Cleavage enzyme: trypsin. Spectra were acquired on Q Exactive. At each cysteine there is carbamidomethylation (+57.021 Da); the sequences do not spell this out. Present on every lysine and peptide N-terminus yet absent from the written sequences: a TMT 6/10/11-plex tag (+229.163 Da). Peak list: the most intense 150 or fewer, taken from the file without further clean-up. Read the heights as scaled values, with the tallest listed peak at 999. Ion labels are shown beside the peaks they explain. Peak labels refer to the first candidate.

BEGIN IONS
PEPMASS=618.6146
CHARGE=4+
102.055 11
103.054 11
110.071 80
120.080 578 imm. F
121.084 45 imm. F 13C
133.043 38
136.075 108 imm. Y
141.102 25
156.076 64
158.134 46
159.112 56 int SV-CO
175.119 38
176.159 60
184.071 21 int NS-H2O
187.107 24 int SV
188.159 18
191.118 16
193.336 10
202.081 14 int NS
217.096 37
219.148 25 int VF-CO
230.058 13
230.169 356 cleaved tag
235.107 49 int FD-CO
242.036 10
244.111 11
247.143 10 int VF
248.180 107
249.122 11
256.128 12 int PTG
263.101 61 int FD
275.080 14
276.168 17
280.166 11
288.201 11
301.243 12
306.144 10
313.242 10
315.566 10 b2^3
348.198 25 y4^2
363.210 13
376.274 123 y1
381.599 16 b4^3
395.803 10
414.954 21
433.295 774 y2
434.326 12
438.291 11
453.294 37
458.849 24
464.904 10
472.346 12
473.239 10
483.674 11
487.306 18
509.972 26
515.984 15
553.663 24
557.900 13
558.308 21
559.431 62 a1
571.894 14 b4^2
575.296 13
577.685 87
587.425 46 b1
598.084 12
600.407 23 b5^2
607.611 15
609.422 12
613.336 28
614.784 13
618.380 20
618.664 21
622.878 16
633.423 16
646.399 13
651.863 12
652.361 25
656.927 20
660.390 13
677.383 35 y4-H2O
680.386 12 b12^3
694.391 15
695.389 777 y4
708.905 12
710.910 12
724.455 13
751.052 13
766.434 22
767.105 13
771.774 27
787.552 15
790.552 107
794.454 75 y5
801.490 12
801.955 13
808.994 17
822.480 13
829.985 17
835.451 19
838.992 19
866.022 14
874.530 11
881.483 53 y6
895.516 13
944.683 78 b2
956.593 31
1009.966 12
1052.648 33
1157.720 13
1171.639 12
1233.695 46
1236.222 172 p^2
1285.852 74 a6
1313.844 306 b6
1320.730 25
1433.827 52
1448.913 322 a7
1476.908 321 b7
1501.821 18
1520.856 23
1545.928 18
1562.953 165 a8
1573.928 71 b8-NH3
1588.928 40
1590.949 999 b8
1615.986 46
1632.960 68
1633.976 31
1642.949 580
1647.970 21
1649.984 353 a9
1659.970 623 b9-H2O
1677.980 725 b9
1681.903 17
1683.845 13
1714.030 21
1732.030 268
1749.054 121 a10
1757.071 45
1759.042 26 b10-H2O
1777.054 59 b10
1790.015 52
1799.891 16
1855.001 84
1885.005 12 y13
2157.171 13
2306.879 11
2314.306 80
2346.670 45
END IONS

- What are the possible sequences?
  #1 KKPTGNYNSVFDGK	firm, 99%

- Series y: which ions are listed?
  y1, y2, y4, y5, y6 and y13.